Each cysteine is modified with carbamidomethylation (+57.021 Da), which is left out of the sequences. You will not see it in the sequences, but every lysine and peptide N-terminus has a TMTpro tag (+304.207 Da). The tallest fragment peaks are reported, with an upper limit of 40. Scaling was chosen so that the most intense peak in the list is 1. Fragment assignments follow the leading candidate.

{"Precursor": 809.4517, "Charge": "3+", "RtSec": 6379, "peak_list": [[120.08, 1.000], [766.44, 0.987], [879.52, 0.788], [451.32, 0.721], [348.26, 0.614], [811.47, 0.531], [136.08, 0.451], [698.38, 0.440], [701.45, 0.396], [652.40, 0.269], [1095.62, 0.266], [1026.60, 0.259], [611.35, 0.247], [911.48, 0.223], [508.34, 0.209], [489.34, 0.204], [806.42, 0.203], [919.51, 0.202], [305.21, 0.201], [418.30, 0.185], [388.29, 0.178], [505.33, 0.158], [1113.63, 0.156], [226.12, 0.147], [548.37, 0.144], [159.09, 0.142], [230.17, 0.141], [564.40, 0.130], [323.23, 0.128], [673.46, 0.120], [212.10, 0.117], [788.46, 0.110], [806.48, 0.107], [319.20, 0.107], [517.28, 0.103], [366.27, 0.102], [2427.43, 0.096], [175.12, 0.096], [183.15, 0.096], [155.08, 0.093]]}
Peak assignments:
451.32,y1
611.35,y2
698.38,y3
811.47,y4
1095.62,y7
489.34,b2
652.40,b3
766.44,b4
879.52,b5
1026.60,b6
1113.63,b7
348.26,a1
120.08,F immonium
136.08,Y immonium
305.21,tag ion
Ranked matches: {"ALYNIFSAFGNILSCK": "98%"}
Molecular formula: C100[13C]14H178N22[15N]4O29S
Calculated monoisotopic mass: 2425.3325 Da
Intensity explained: 66%
Protein match: Poly(A) binding protein, cytoplasmic 1-like 2A (Pabpc1l2b, A0A8I5ZSJ2)
Residues: 431-446
Taxon: Rattus norvegicus
Order taken from the database: A1-L2, A8-F9, G10-I12

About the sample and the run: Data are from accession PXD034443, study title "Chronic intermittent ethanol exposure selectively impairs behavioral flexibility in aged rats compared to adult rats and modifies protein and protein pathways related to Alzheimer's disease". The material is from Rattus norvegicus. The sample: material: hippocampus; time: young adult (8 weeks old at start); tmt mix: ethanol gavage and water gavage rats; fraction: 17. The peptides come from proteins digested with trypsin. Spectrometer: Q Exactive HF.